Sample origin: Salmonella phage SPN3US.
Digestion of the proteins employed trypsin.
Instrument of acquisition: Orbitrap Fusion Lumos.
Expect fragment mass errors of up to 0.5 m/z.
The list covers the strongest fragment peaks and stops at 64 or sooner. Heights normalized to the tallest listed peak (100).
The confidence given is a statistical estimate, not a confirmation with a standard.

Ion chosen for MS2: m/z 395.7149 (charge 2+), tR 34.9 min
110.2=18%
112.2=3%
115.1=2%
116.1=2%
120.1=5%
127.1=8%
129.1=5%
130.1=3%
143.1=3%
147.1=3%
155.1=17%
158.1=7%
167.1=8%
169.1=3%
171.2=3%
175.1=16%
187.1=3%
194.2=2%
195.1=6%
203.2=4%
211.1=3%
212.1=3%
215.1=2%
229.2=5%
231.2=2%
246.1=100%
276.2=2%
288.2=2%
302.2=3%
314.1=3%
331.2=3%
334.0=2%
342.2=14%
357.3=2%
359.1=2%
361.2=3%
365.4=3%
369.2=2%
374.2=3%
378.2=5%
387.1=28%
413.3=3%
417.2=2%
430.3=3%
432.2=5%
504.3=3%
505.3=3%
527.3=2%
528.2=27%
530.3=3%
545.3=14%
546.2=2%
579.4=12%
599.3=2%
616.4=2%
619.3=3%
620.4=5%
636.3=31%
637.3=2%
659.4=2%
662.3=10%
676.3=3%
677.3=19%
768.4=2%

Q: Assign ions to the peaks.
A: 120.1: immonium F | 127.1: a1 | 155.1: b1 | 158.1: y1-NH3 | 175.1: y1 | 195.1: b2-NH3 | 212.1: b2 | 229.2: y2-NH3 | 246.1: y2 | 331.2: a3 | 342.2: b3-NH3 | 359.1: b3 | 361.2: y3 | 413.3: b4-NH3 | 430.3: b4 | 432.2: y4 | 527.3: b5-H2O | 528.2: b5-NH3 | 545.3: b5 | 546.2: b5 13C | 579.4: y5 | 599.3: b6-NH3 | 616.4: b6 | 619.3: y6-NH3 | 636.3: y6 | 637.3: y6 13C

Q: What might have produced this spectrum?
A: (+26)-KGFADAR - very likely, 90%

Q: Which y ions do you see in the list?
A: y1, y2, y3, y4, y5 and y6.

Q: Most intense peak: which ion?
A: The peak at m/z 246.1 is the ion y2, which here means the last 2 residues (AR), charge 1+.